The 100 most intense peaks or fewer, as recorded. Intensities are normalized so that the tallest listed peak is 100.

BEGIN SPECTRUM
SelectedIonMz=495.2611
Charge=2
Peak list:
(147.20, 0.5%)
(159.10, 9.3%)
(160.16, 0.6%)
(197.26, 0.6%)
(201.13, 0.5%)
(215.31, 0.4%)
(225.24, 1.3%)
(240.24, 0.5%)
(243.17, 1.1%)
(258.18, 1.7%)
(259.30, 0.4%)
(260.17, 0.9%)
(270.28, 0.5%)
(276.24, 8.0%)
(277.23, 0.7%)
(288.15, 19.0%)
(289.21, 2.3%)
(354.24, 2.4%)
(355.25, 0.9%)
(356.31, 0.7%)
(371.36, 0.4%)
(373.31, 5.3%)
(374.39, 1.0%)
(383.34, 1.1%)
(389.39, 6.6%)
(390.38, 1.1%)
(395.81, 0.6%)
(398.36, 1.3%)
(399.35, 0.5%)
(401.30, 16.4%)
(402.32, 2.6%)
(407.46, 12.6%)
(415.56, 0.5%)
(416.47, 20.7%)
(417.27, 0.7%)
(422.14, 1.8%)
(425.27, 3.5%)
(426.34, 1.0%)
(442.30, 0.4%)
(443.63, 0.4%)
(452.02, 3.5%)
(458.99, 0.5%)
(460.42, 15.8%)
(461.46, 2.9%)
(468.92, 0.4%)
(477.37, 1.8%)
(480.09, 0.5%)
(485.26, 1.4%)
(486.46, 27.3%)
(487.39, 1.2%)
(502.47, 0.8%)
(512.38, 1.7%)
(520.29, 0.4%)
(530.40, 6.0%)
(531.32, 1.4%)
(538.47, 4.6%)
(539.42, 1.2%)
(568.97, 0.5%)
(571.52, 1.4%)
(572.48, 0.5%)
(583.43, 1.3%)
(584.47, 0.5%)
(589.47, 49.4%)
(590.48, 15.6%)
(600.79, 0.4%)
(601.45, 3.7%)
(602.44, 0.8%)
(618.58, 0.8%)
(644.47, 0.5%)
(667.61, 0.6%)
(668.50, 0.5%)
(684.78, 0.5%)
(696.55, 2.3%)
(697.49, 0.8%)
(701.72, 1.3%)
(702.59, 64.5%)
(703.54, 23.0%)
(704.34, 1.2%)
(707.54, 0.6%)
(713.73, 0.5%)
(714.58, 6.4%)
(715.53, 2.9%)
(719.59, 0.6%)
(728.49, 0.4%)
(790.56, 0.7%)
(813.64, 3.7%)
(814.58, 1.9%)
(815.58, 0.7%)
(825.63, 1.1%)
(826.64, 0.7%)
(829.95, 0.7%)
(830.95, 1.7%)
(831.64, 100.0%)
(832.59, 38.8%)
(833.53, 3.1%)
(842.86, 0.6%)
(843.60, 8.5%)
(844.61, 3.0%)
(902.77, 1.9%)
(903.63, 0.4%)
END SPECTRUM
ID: SAEIEALEK - confident
Mods: none | Formula: C42H72N10O17 | Calculated mass: 988.5077 Da | Backbone bonds with an ion: 8 of 8 | Precursor neutral mass: 988.508 Da | Order not shown by the fragments: none
Fragment matches:
831.64,y7
702.59,y6
589.47,y5
832.59,y7 M+1
486.46,precursor-H2O++
703.54,y6 M+1
416.47,y7++
288.15,b3
401.30,b4
460.42,y4
590.48,y5 M+1
407.46,y7-H2O++
159.10,b2
843.60,b8
276.24,y2
389.39,y3
714.58,b7
530.40,b5
373.31,a4
813.64,y7-H2O
601.45,b6
452.02,y8++
844.61,b8 M+1
461.46,y4 M+1
715.53,b7 M+1
402.32,b4 M+1
696.55,b7-H2O
814.58,y7-H2O M+1
531.32,b5 M+1
390.38,y3 M+1
697.49,b7-H2O M+1
602.44,b6 M+1

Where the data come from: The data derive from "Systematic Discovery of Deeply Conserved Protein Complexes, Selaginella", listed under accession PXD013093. Species of origin: Selaginella moellendorffii. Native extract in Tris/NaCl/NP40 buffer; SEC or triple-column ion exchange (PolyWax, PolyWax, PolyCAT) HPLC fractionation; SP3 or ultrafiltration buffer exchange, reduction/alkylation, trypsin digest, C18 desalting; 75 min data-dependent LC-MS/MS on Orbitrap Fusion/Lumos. Experimental condition: run type: fraction series; material: green tissue; extract: native protein extract, size exclusion chromatography; fraction: SEC fraction 23. The protease here was trypsin. Mass spectrometer used: Orbitrap Fusion Lumos. Fragments were measured at unit resolution, so match them within 0.5 m/z.